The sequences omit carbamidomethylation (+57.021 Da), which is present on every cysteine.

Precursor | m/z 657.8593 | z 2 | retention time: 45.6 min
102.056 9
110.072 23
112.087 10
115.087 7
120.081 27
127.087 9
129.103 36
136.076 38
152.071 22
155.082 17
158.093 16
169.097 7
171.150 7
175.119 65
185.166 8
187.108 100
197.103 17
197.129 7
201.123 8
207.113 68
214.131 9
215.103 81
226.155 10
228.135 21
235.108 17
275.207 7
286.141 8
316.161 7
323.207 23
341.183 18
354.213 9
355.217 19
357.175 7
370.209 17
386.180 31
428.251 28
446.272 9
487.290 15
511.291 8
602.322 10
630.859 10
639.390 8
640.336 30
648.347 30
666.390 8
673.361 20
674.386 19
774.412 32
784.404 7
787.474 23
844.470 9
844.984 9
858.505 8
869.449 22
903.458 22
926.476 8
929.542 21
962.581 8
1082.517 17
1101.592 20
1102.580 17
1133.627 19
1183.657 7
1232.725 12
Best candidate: GRGDAALVELTGR (almost certain, 99%)
Modified residues: none | Chemical formula: C54H95N19O19 | Intensity explained: 23% | Bonds covered: 7 of 12 | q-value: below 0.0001 | Protein's organism: Paracoccus denitrificans | Residues whose order the peaks leave open: G1-R2, G3-D4, V8-E9, L10-G12
Marked peaks:
175.119	y_1
446.272	y_4
674.386	y_6
787.474	y_7
858.505	y_8
929.542	y_9
1101.592	y_11
214.131	b_2
386.180	b_4
869.449	b_9
158.093	y_1-17
316.161	y_3-17
197.103	b_2-17
102.056	E immonium
112.087	R-17 immonium

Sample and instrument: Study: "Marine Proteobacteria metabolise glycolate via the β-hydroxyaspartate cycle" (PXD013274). Source species: Paracoccus denitrificans PD1222. Experimental condition: strain: PD1222; material: cells; time: mid-exponential phase; extract: SDS lysate, tryptic peptides (SP3). For digestion, trypsin was used. Spectra were acquired on Q Exactive.